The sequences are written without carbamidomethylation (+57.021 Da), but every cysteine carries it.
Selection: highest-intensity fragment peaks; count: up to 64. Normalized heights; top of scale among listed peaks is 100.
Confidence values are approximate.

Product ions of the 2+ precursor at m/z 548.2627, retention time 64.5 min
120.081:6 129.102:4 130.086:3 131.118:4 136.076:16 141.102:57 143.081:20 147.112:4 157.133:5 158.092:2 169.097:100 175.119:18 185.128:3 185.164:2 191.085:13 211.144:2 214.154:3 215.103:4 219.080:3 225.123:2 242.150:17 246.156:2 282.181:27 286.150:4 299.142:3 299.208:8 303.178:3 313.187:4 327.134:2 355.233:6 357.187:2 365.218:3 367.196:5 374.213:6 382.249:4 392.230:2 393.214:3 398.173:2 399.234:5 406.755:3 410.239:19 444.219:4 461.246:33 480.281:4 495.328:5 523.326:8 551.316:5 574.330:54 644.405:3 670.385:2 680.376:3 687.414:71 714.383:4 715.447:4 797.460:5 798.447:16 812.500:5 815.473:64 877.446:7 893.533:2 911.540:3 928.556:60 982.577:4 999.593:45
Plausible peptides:
* SMYYALGYK - highly likely
Theoretical neutral mass: 1094.5107 Da | Share of listed intensity explained: 8% | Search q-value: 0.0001 | Protein: Dihydroxy-acid dehydratase (ilvD, Q1LJJ9) | Protein's organism: Cupriavidus metallidurans | Order not fixed by the main ion series: S1-M2, G7-Y8
Peak annotations: 147.112 y1 | 367.196 y3 | 480.281 y4 | 551.316 y5 | 714.383 y6 | 877.446 y7 | 219.080 b2 | 129.102 y1-H2O | 130.086 y1-NH3 | 191.085 a2 | 136.076 imm Y
Likely also present: PALQLISAQR, charge 2, m/z 548.83; its peaks: 169.097 b2 | 175.119 y1 | 282.181 b3 | 303.178 y2 | 374.213 y3 | 410.239 b4 | 461.246 y4 | 523.326 b5 | 574.330 y5 | 687.414 y6 | 815.473 y7 | 928.556 y8 | 999.593 y9

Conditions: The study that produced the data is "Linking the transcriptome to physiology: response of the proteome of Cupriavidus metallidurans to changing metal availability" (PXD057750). Biological source: Cupriavidus metallidurans CH34. Recorded for this sample: medium: Tris-buffered mineral salt medium with sodium gluconate. The digest was prepared with trypsin. Instrument = Orbitrap Exploris 480; fragmentation = HCD.